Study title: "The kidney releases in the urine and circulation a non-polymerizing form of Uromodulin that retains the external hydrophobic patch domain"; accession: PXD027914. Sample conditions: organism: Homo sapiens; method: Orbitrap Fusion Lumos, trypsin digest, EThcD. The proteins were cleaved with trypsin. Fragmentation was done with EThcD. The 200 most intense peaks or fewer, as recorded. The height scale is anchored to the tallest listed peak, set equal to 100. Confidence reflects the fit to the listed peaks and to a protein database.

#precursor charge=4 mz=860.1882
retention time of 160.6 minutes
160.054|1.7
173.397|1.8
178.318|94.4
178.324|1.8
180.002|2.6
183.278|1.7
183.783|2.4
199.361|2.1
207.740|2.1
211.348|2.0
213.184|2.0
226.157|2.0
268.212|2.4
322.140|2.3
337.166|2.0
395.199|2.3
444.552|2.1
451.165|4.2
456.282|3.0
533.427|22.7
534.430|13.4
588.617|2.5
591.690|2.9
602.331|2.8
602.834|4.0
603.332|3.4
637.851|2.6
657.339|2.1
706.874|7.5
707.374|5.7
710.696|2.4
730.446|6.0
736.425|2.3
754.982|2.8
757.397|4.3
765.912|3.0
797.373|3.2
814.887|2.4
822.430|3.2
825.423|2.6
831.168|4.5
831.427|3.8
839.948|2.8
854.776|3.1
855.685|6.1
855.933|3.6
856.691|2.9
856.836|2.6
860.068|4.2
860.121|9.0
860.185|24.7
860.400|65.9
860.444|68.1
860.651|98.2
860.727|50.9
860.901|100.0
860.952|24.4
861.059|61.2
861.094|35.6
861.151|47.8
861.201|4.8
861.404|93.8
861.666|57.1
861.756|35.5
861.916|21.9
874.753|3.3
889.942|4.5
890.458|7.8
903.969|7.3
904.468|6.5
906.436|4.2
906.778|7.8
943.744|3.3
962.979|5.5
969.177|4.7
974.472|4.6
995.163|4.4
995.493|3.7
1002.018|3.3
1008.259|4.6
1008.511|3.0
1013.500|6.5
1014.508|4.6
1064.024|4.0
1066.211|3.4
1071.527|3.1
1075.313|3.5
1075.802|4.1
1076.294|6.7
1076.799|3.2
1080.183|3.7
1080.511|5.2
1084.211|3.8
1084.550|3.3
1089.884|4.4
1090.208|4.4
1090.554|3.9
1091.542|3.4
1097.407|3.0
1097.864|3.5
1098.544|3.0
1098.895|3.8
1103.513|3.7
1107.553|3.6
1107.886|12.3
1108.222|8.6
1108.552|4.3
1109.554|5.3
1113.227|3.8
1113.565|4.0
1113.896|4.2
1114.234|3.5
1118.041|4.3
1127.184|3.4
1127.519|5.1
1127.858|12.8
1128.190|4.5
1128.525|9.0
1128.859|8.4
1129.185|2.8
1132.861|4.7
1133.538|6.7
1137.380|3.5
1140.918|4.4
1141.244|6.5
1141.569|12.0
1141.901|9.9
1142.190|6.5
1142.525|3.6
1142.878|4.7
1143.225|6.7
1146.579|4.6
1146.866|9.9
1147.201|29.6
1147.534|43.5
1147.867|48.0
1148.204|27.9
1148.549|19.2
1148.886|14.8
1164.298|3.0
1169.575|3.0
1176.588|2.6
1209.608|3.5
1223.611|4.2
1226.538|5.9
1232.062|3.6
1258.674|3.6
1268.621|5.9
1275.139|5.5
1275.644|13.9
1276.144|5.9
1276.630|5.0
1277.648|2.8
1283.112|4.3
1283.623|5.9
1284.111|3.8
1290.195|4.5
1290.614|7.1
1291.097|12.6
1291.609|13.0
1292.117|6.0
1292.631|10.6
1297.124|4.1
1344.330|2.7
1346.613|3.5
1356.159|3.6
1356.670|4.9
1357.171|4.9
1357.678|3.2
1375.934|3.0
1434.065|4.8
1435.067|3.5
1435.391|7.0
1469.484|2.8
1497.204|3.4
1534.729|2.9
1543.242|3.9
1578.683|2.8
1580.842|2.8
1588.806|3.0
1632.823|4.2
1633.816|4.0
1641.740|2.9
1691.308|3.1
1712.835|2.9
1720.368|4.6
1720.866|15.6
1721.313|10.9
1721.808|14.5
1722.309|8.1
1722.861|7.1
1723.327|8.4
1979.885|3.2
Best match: KLIEQTDAWEVVTFEDASTAPISYMRPVAAV, probability 0.45 / KLLEQTDAWEVVTFEDASTAPISYMRPVAAV, probability 0.45
Fragment ions for the first candidate: 860.185 -> p++++ | 1275.644 -> c23++ 13C | 1107.886 -> b30+++ 13C | 1108.222 -> b30+++ 13C2 | 890.458 -> z8+ | 706.874 -> b12++ | 903.969 -> c15++ | 904.468 -> c15++ 13C | 1013.500 -> y19++ | 855.685 -> p-H2O++++ | 730.446 -> c6+ | 1276.144 -> c23++ 13C2 | 707.374 -> b12++ 13C | 962.979 -> y18++ | 1275.139 -> c23++ | 1146.579 -> p+++ | 1118.041 -> b20++ | 1108.552 -> b30+++ 13C3 | 757.397 -> b13++ | 1632.823 -> z16+ | 1113.896 -> c30+++ 13C2 | 1297.124 -> y24-NH3++ | 1633.816 -> z16+H+ | 602.834 -> y11++ 13C | 1113.565 -> c30+++ 13C | 1113.227 -> c30+++ | 855.933 -> p-NH3++++ | 1107.553 -> b30+++ | 1258.674 -> z12+ | 1114.234 -> c30+++ 13C3 | 603.332 -> y11++ 13C2 | 456.282 -> y5+ | 765.912 -> c13++ | 602.331 -> y11++ | 637.851 -> y12++ | 657.339 -> b11++